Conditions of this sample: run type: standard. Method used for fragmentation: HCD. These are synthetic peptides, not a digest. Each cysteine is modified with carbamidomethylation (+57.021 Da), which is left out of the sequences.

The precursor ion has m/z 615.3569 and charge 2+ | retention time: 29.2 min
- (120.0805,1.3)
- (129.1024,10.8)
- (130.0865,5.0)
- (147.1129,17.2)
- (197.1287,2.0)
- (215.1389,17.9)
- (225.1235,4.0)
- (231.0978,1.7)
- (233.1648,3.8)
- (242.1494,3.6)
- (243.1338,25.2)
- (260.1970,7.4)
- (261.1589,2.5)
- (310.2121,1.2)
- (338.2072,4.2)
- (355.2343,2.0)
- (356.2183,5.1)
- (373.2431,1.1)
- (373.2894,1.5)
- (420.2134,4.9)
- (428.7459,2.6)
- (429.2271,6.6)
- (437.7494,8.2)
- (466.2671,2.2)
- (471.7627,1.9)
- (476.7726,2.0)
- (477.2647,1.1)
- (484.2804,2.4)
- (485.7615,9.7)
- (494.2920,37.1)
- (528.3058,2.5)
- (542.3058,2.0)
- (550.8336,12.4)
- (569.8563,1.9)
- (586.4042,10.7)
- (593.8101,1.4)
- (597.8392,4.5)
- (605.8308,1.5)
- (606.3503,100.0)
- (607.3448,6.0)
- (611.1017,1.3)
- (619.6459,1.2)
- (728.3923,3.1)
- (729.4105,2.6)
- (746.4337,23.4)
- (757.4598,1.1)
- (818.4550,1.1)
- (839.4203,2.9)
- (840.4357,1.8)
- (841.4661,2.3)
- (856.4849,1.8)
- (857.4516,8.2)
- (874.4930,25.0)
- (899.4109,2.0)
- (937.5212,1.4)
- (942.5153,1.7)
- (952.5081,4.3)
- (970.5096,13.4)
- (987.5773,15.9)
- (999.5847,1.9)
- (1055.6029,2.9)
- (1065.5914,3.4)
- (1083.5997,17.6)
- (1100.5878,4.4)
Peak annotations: 147.1129 -> y1; 260.1970 -> y2; 586.4042 -> y5; 746.4337 -> y6; 874.4930 -> y7; 437.7494 -> y7++; 987.5773 -> y8; 494.2920 -> y8++; 550.8336 -> y9++; 243.1338 -> b2; 356.2183 -> b3; 484.2804 -> b4; 970.5096 -> b8; 485.7615 -> b8++; 1083.5997 -> b9; 542.3058 -> b9++; 129.1024 -> y1-H2O; 130.0865 -> y1-NH3; 729.4105 -> y6-NH3; 225.1235 -> b2-H2O; 338.2072 -> b3-H2O; 466.2671 -> b4-H2O; 839.4203 -> b7-H2O; 420.2134 -> b7-H2O++; 952.5081 -> b8-H2O; 1065.5914 -> b9-H2O; 215.1389 -> a2; 942.5153 -> a8; 1055.6029 -> a9; 606.3503 -> prec-H2O++; 242.1494 -> int(LQ); 355.2343 -> int(LLQ)
Peptide candidates:
  ELLQCGRIIK (secure)
Mods: only the fixed ones
Elemental formula: C53H96N16O15S
Theoretical neutral mass: 1228.6962 Da
Error: +2.5 ppm
Share of listed intensity explained: 84%
Neutral mass: 1228.699 Da